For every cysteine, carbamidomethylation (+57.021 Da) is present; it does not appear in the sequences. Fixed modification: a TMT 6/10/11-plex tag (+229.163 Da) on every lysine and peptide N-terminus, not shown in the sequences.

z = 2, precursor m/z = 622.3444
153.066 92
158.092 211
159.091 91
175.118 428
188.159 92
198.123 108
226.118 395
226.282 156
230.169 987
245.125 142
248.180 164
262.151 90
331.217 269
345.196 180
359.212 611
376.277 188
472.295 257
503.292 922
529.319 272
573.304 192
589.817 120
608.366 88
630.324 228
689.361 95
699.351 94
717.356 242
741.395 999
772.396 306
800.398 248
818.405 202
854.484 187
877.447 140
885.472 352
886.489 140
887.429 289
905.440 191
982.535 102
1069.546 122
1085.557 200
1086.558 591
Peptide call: ELGPDLQSR - 0.99
Precursor error: -2.3 ppm
Matched intensity: 58%
Cleavages seen: 7 of 8
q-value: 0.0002
Source protein: Microtubule cross-linking factor 1 (MTCL1, Q9Y4B5)
Location: 931-939
Taxon: Homo sapiens
Order not shown by the fragments: P4-D5
Assigned peaks: y1 175.118, y2 262.151, y4 503.292, y7 772.396, y8 885.472, b1 359.212, b2 472.295, b3 529.319, b5 741.395, b6 854.484, b7 982.535, y1-NH3 158.092, y2-NH3 245.125, b4-H2O 608.366, a1 331.217, intact tag 230.169

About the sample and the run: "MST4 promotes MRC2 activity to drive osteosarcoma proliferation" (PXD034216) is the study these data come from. Sample organism: Homo sapiens. Sample details: strain: SaOS-2; material: osteosarcoma cells; tmt mix: MST4 overexpression and empty vector control, three replicates each. Digestion enzyme: trypsin. Instrument used: Orbitrap Fusion. Fragmentation used: HCD.